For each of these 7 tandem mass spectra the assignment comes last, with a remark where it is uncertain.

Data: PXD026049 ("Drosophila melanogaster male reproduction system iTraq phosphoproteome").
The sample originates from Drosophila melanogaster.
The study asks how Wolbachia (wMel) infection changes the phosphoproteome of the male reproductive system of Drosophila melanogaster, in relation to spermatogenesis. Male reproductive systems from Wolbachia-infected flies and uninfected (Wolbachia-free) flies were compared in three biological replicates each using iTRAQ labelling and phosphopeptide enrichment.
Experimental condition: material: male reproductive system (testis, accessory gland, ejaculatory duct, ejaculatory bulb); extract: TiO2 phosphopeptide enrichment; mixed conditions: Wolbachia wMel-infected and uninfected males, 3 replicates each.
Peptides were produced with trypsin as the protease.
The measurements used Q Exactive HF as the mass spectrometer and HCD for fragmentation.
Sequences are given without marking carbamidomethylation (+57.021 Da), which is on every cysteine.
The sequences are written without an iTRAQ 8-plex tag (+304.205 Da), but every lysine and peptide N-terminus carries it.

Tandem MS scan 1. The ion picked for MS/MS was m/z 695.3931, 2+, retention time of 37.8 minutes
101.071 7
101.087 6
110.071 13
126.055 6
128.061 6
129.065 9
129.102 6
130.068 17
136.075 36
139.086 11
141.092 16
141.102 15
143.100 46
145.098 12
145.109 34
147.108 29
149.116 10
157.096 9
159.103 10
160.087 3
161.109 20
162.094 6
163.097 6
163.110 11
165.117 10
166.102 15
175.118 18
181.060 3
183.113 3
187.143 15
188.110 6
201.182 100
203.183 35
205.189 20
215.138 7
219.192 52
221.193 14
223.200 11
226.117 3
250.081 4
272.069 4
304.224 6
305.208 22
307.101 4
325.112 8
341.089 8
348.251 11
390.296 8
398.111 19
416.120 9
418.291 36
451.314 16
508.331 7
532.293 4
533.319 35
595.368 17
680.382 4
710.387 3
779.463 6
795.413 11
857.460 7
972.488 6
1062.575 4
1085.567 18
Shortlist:
- LDFDSGK - near certain, 99%
Interpreted peaks:
101.071 7 ?
101.087 6 ?
110.071 13 ?
126.055 6 ?
128.061 6 ?
129.065 9 ?
129.102 6 ?
130.068 17 ?
136.075 36 ?
139.086 11 ?
141.092 16 ?
141.102 15 ?
143.100 46 ?
145.098 12 ?
145.109 34 ?
147.108 29 ?
149.116 10 ?
157.096 9 ?
159.103 10 ?
160.087 3 ?
161.109 20 ?
162.094 6 ?
163.097 6 ?
163.110 11 ?
165.117 10 ?
166.102 15 ?
175.118 18 ?
181.060 3 ?
183.113 3 ?
187.143 15 ?
188.110 6 ?
201.182 100 ?
203.183 35 ?
205.189 20 ?
215.138 7 ?
219.192 52 ?
221.193 14 ?
223.200 11 ?
226.117 3 ?
250.081 4 ?
272.069 4 ?
304.224 6 ?
305.208 22 intact tag
307.101 4 ?
325.112 8 ?
341.089 8 ?
348.251 11 ?
390.296 8 a1
398.111 19 ?
416.120 9 ?
418.291 36 b1
451.314 16 y1
508.331 7 y2
532.293 4 ?
533.319 35 b2
595.368 17 y3
680.382 4 b3
710.387 3 y4
779.463 6 ?
795.413 11 b4
857.460 7 y5
972.488 6 y6
1062.575 4 ?
1085.567 18 ?

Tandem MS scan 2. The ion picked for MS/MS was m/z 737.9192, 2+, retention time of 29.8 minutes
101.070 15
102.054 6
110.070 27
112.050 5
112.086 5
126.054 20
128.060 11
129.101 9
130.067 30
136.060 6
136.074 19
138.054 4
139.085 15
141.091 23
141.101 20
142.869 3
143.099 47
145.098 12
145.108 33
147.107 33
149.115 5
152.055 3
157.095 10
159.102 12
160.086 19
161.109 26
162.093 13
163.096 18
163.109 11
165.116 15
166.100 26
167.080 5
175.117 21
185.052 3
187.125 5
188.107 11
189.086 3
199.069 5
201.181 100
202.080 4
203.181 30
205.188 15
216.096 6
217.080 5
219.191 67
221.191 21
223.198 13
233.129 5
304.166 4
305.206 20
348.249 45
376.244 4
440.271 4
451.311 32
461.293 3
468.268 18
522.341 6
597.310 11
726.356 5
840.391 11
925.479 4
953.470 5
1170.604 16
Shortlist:
- YEENLAK - very likely, 90%
Interpreted peaks:
101.070 15 ?
102.054 6 immonium E
110.070 27 ?
112.050 5 ?
112.086 5 ?
126.054 20 ?
128.060 11 ?
129.101 9 ?
130.067 30 ?
136.060 6 ?
136.074 19 immonium Y
138.054 4 ?
139.085 15 ?
141.091 23 ?
141.101 20 ?
142.869 3 ?
143.099 47 ?
145.098 12 ?
145.108 33 ?
147.107 33 ?
149.115 5 ?
152.055 3 ?
157.095 10 ?
159.102 12 ?
160.086 19 ?
161.109 26 ?
162.093 13 ?
163.096 18 ?
163.109 11 ?
165.116 15 ?
166.100 26 ?
167.080 5 ?
175.117 21 ?
185.052 3 ?
187.125 5 ?
188.107 11 ?
189.086 3 ?
199.069 5 ?
201.181 100 ?
202.080 4 ?
203.181 30 ?
205.188 15 ?
216.096 6 ?
217.080 5 ?
219.191 67 ?
221.191 21 ?
223.198 13 ?
233.129 5 ?
304.166 4 ?
305.206 20 intact tag
348.249 45 ?
376.244 4 ?
440.271 4 a1
451.311 32 y1
461.293 3 ?
468.268 18 b1
522.341 6 ?
597.310 11 b2
726.356 5 b3
840.391 11 b4
925.479 4 a5
953.470 5 b5
1170.604 16 ?

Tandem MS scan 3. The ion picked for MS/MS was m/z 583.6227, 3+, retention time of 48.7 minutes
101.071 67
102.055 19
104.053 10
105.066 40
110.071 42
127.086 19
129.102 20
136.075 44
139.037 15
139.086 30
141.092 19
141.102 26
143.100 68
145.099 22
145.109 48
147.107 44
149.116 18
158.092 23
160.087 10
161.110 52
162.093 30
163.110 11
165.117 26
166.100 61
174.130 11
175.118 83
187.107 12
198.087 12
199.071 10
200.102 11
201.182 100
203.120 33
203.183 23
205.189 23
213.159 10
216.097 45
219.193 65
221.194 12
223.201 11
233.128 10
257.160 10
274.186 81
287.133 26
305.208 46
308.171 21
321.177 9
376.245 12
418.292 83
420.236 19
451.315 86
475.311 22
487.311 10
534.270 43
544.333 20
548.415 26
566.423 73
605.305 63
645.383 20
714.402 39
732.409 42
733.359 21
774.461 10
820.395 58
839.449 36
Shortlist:
- LGS(+79.97)TSVSQAMEVR - likely, 70%
- LGST(+79.97)SVSQAMEVR - long shot, 15%
- LGSTS(+79.97)VSQAMEVR - long shot, 10%
Localization is not certain.
Interpreted peaks for the first candidate:
101.071 67 immonium Q
102.055 19 immonium E
104.053 10 immonium M
105.066 40 ?
110.071 42 ?
127.086 19 ?
129.102 20 ?
136.075 44 ?
139.037 15 ?
139.086 30 ?
141.092 19 ?
141.102 26 ?
143.100 68 ?
145.099 22 ?
145.109 48 ?
147.107 44 ?
149.116 18 ?
158.092 23 y1-NH3
160.087 10 ?
161.110 52 ?
162.093 30 ?
163.110 11 ?
165.117 26 ?
166.100 61 ?
174.130 11 ?
175.118 83 y1
187.107 12 ?
198.087 12 ?
199.071 10 ?
200.102 11 ?
201.182 100 ?
203.120 33 ?
203.183 23 ?
205.189 23 ?
213.159 10 ?
216.097 45 ?
219.193 65 ?
221.194 12 ?
223.201 11 ?
233.128 10 ?
257.160 10 y2-NH3
274.186 81 y2
287.133 26 int SQA
305.208 46 ?
308.171 21 ?
321.177 9 ?
376.245 12 ?
418.292 83 b1
420.236 19 ?
451.315 86 ?
475.311 22 b2
487.311 10 ?
534.270 43 y4
544.333 20 b3-H3PO4
548.415 26 ?
566.423 73 ?
605.305 63 y5
645.383 20 b4-H3PO4
714.402 39 ?
732.409 42 b5-H3PO4
733.359 21 y6
774.461 10 ?
820.395 58 y7
839.449 36 ?

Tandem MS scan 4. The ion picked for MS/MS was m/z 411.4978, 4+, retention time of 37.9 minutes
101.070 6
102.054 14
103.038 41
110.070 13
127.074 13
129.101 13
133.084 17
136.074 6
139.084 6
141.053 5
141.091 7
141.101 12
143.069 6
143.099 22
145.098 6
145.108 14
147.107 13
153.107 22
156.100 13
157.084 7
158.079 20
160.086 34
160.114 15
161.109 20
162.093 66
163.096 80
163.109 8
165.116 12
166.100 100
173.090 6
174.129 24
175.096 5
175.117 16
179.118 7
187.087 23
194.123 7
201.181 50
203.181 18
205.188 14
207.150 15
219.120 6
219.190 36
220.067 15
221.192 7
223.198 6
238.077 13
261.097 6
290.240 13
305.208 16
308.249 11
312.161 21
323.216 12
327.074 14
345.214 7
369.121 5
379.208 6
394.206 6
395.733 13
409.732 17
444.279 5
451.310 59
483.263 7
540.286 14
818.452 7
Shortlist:
- RVEEFNLK - very likely, 90%
Interpreted peaks:
101.070 6 ?
102.054 14 immonium E
103.038 41 ?
110.070 13 ?
127.074 13 ?
129.101 13 ?
133.084 17 ?
136.074 6 ?
139.084 6 ?
141.053 5 ?
141.091 7 ?
141.101 12 ?
143.069 6 ?
143.099 22 ?
145.098 6 ?
145.108 14 ?
147.107 13 ?
153.107 22 ?
156.100 13 ?
157.084 7 ?
158.079 20 ?
160.086 34 ?
160.114 15 ?
161.109 20 ?
162.093 66 ?
163.096 80 ?
163.109 8 ?
165.116 12 ?
166.100 100 ?
173.090 6 ?
174.129 24 ?
175.096 5 ?
175.117 16 ?
179.118 7 ?
187.087 23 ?
194.123 7 ?
201.181 50 ?
203.181 18 ?
205.188 14 ?
207.150 15 ?
219.120 6 ?
219.190 36 ?
220.067 15 ?
221.192 7 ?
223.198 6 ?
238.077 13 ?
261.097 6 ?
290.240 13 ?
305.208 16 intact tag
308.249 11 ?
312.161 21 ?
323.216 12 ?
327.074 14 ?
345.214 7 b3²⁺
369.121 5 ?
379.208 6 ?
394.206 6 ?
395.733 13 ?
409.732 17 b4²⁺
444.279 5 ?
451.310 59 y1
483.263 7 b5²⁺
540.286 14 b6²⁺
818.452 7 b4

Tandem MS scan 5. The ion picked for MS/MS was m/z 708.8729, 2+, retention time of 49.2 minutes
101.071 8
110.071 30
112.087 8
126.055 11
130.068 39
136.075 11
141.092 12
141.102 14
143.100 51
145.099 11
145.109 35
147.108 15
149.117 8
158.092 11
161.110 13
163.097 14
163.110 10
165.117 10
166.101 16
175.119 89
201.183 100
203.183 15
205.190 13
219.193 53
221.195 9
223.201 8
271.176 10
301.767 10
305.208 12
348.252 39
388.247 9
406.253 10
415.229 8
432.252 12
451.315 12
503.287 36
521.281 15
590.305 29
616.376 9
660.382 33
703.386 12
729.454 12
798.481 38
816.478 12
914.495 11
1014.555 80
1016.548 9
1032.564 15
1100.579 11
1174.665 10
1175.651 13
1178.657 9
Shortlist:
- TDS(+79.97)LLAGSLR - near certain, 99%
Interpreted peaks:
101.071 8 ?
110.071 30 ?
112.087 8 immonium R-NH3
126.055 11 ?
130.068 39 ?
136.075 11 ?
141.092 12 ?
141.102 14 ?
143.100 51 ?
145.099 11 ?
145.109 35 ?
147.108 15 ?
149.117 8 ?
158.092 11 y1-NH3
161.110 13 ?
163.097 14 ?
163.110 10 ?
165.117 10 ?
166.101 16 ?
175.119 89 y1
201.183 100 ?
203.183 15 ?
205.190 13 ?
219.193 53 ?
221.195 9 ?
223.201 8 ?
271.176 10 y2-NH3
301.767 10 ?
305.208 12 intact tag
348.252 39 ?
388.247 9 ?
406.253 10 b1
415.229 8 y4-NH3
432.252 12 y4
451.315 12 ?
503.287 36 y5
521.281 15 b2
590.305 29 b3-H3PO4
616.376 9 y6
660.382 33 ?
703.386 12 b4-H3PO4
729.454 12 y7
798.481 38 y8-H3PO4
816.478 12 ?
914.495 11 ?
1014.555 80 ?
1016.548 9 ?
1032.564 15 ?
1100.579 11 ?
1174.665 10 ?
1175.651 13 ?
1178.657 9 ?

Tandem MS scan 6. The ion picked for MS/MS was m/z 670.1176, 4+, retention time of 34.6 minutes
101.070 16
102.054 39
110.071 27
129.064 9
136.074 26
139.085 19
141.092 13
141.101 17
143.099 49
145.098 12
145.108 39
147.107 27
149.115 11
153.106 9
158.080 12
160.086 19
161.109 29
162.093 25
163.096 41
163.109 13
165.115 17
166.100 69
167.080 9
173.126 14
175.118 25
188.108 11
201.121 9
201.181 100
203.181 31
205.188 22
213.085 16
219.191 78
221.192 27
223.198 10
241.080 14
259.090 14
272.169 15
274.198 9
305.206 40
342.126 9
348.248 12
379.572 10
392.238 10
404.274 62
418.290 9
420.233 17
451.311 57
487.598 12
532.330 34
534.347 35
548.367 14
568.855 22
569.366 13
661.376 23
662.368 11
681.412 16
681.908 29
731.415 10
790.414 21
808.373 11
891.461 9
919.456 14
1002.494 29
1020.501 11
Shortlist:
- VQEEETVVPQS(+79.97)PSKK - near certain, 98%
Interpreted peaks:
101.070 16 immonium Q
102.054 39 immonium E
110.071 27 ?
129.064 9 ?
136.074 26 ?
139.085 19 ?
141.092 13 ?
141.101 17 ?
143.099 49 ?
145.098 12 ?
145.108 39 ?
147.107 27 ?
149.115 11 ?
153.106 9 ?
158.080 12 ?
160.086 19 ?
161.109 29 ?
162.093 25 ?
163.096 41 ?
163.109 13 ?
165.115 17 ?
166.100 69 ?
167.080 9 ?
173.126 14 ?
175.118 25 ?
188.108 11 ?
201.121 9 ?
201.181 100 ?
203.181 31 ?
205.188 22 ?
213.085 16 ?
219.191 78 ?
221.192 27 ?
223.198 10 ?
241.080 14 ?
259.090 14 ?
272.169 15 ?
274.198 9 ?
305.206 40 intact tag
342.126 9 ?
348.248 12 ?
379.572 10 ?
392.238 10 ?
404.274 62 b1
418.290 9 ?
420.233 17 ?
451.311 57 y1
487.598 12 ?
532.330 34 b2
534.347 35 y4²⁺
548.367 14 ?
568.855 22 y5-H3PO4²⁺
569.366 13 ?
661.376 23 b3
662.368 11 ?
681.412 16 y7-H3PO4²⁺
681.908 29 ?
731.415 10 ?
790.414 21 b4
808.373 11 ?
891.461 9 a5
919.456 14 b5
1002.494 29 b6-H2O
1020.501 11 b6

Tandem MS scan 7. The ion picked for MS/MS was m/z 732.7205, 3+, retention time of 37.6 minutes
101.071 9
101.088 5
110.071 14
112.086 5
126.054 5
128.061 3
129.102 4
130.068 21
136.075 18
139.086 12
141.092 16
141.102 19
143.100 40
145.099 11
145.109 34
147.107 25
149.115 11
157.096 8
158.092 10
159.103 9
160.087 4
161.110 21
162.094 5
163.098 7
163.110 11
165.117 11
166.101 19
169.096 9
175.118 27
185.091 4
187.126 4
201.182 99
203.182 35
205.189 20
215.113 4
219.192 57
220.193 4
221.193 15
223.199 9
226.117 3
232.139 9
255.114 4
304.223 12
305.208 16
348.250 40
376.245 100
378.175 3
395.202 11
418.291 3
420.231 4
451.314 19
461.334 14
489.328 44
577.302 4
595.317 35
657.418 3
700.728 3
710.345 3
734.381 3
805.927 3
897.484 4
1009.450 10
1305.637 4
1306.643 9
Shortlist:
- ALPAKEST(+79.97)DSIYGR - toss-up, 50%
- ALPAKES(+79.97)TDSIYGR - toss-up, 45%
Localization is not certain.
Interpreted peaks for the first candidate:
101.071 9 ?
101.088 5 ?
110.071 14 ?
112.086 5 immonium R-NH3
126.054 5 ?
128.061 3 ?
129.102 4 ?
130.068 21 ?
136.075 18 immonium Y
139.086 12 ?
141.092 16 ?
141.102 19 ?
143.100 40 ?
145.099 11 ?
145.109 34 ?
147.107 25 ?
149.115 11 ?
157.096 8 ?
158.092 10 y1-NH3
159.103 9 ?
160.087 4 ?
161.110 21 ?
162.094 5 ?
163.098 7 ?
163.110 11 ?
165.117 11 ?
166.101 19 ?
169.096 9 ?
175.118 27 y1
185.091 4 ?
187.126 4 ?
201.182 99 ?
203.182 35 ?
205.189 20 ?
215.113 4 y2-NH3
219.192 57 ?
220.193 4 ?
221.193 15 ?
223.199 9 ?
226.117 3 ?
232.139 9 y2
255.114 4 ?
304.223 12 ?
305.208 16 ?
348.250 40 a1
376.245 100 b1
378.175 3 y3-NH3
395.202 11 y3
418.291 3 ?
420.231 4 ?
451.314 19 ?
461.334 14 a2
489.328 44 b2
577.302 4 y5-H2O
595.317 35 y5
657.418 3 b4
700.728 3 ?
710.345 3 y6
734.381 3 ?
805.927 3 ?
897.484 4 ?
1009.450 10 y9-H3PO4
1305.637 4 ?
1306.643 9 ?